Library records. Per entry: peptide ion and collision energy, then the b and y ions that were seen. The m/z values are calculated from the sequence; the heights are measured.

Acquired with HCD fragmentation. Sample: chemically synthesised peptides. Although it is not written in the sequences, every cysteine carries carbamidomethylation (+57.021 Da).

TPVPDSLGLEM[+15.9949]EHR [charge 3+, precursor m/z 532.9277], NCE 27
175.119 <40>(y1) 199.108 <120>(b2) 294.632 <10>(y4²⁺) 298.176 <160>(b3)
312.178 <30>(y2) 359.153 <30>(y5²⁺) 415.695 <20>(y6²⁺) 441.220 <20>(y3)
444.206 <30>(y7²⁺) 500.748 <20>(y8²⁺) 544.264 <60>(y9²⁺) 588.256 <60>(y4)
597.288 <30>(b6) 601.777 <50>(y10²⁺) 650.304 <999>(y11²⁺) 699.838 <200>(y12²⁺)
717.298 <110>(y5) 748.364 <60>(y13²⁺) 767.393 <70>(b8) 830.383 <30>(y6)
880.477 <20>(b9) 887.404 <70>(y7) 1000.488 <10>(y8) 1087.520 <20>(y9)

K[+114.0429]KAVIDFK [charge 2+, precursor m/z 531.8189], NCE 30
147.113 <300>(y1) 294.181 <999>(y2) 371.240 <180>(b2) 385.232 <40>(b6²⁺)
409.208 <120>(y3) 442.277 <70>(b3) 458.766 <10>(b7²⁺) 522.292 <110>(y4)
541.346 <110>(b4) 621.361 <60>(y5) 654.430 <100>(b5) 692.398 <240>(y6)
769.457 <679>(b6) 820.493 <70>(y7) 916.525 <120>(b7)

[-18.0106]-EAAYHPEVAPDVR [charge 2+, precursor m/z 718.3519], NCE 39
175.119 <180>(y1) 274.187 <999>(y2) 486.267 <50>(y4) 554.236 <140>(b5)
557.304 <50>(y5) 656.373 <80>(y6) 780.331 <40>(b7) 785.415 <50>(y7)
879.400 <30>(b8) 882.468 <470>(y8) 950.437 <20>(b9) 1019.527 <20>(y9)
1162.516 <10>(b11)

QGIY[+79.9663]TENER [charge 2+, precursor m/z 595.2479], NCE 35
175.119 <400>(y1) 186.087 <130>(b2) 299.171 <60>(b3) 304.162 <120>(y2)
418.204 <290>(y3) 502.708 <90>(y7²⁺) 547.247 <340>(y4) 643.249 <729>(b5)
648.295 <859>(y5) 891.324 <999>(y6) 1004.408 <140>(y7) 1015.377 <30>(b8)
1061.430 <100>(y8)

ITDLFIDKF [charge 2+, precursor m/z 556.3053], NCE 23
166.086 <260>(y1) 215.139 <849>(b2) 294.181 <140>(y2) 330.166 <390>(b3)
409.208 <220>(y3) 443.250 <240>(b4) 449.239 <20>(y7²⁺) 473.766 <60>(b8²⁺)
499.763 <60>(y8²⁺) 522.292 <330>(y4) 590.318 <240>(b5) 669.361 <539>(y5)
703.403 <110>(b6) 782.445 <180>(y6) 818.429 <90>(b7) 897.472 <999>(y7)
946.524 <120>(b8) 998.519 <529>(y8)

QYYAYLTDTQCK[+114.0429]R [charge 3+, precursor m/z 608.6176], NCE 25
175.119 <150>(y1) 289.147 <40>(y3²⁺) 292.129 <190>(b2) 353.177 <40>(y4²⁺)
403.701 <290>(y5²⁺) 417.257 <130>(y2) 455.193 <80>(b3) 461.214 <200>(y6²⁺)
511.738 <659>(y7²⁺) 526.230 <70>(b4) 568.280 <789>(y8²⁺) 577.287 <679>(y3)
649.812 <999>(y9²⁺) 685.330 <729>(y10²⁺) 689.293 <140>(b5) 705.346 <500>(y4)
766.862 <589>(y11²⁺) 802.377 <100>(b6) 806.394 <480>(y5) 848.393 <110>(y12²⁺)
903.425 <60>(b7) 921.421 <639>(y6) 1022.468 <609>(y7) 1135.552 <120>(y8)